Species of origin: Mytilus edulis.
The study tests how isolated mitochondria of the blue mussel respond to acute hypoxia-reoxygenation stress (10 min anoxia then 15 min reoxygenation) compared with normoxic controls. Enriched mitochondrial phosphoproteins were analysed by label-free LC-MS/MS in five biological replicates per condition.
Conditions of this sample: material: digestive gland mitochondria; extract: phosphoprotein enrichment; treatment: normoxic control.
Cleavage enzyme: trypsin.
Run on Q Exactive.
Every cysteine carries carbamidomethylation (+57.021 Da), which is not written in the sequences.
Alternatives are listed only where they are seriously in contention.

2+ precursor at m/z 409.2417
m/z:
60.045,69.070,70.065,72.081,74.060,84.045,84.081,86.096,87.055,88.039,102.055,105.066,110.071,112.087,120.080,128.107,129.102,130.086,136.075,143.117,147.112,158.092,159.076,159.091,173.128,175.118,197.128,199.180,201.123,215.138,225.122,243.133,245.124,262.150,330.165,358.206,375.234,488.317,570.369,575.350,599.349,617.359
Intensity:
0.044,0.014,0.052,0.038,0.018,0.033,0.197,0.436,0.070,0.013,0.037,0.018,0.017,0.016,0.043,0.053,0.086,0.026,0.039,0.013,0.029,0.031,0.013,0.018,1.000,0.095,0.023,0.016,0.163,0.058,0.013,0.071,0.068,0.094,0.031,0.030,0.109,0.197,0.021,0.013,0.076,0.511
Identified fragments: a(2) = 173.128 | y(5) = 617.359 | imm. L/I = 86.096 | y(4) = 488.317 | b(2) = 201.123 | y(3) = 375.234 | y(1) = 175.118 | y(2) = 262.150 | y(5)-18 = 599.349 | internal-IE = 243.133 | y(2)-17 = 245.124 | internal-IE-28 = 215.138 | a(1) = 60.045 | imm. E = 102.055 | imm. E-18 = 84.045 | y(1)-17 = 158.092 | b(3) = 330.165 | y(3)-17 = 358.206 | imm. R-17 = 112.087 | internal-IE-18 = 225.122
Top candidate: SIELISR (near certain)
Mods: none
Monoisotopic mass: 816.4705 Da
Matched intensity: 79%
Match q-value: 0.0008